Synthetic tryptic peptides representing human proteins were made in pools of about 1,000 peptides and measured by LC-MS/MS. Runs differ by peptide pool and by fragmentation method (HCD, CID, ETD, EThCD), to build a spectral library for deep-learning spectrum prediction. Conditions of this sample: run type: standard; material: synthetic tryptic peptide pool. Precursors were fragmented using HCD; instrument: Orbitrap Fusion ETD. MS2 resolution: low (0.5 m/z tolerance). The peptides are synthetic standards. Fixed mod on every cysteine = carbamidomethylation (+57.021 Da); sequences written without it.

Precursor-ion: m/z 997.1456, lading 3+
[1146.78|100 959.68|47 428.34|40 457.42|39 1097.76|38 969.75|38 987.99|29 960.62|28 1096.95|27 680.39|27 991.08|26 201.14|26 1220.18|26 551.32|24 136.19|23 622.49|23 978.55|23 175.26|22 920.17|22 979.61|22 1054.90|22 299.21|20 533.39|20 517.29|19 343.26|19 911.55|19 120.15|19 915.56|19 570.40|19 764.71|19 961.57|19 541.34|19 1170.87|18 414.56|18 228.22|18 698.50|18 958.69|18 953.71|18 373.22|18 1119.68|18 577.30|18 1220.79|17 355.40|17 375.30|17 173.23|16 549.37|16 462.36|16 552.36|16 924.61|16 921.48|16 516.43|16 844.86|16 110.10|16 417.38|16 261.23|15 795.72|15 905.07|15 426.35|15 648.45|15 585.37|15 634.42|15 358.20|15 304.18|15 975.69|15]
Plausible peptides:
* GTSAYAFPSLGPVALAEHTCPCGEVLER - 0.90
Calculated monoisotopic mass: 2988.4110 Da
Precursor neutral mass: 2988.415 Da
Specificity: one end was not made by the enzyme
Peak assignments:
175.26  y1
304.18  y2
417.38  y3
516.43  y4
959.68  y8
1119.68  y9
969.75  y17++
1054.90  y19++
1097.76  y20++
1146.78  y21++
1220.18  y22++
551.32  b6
698.50  b7
228.22  b3-H2O
299.21  b4-H2O
462.36  b5-H2O
533.39  b6-H2O
680.39  b7-H2O
978.55  y27+++ or b10-NH3
110.10  H immonium
120.15  F immonium
136.19  Y immonium
960.62  y8 isotope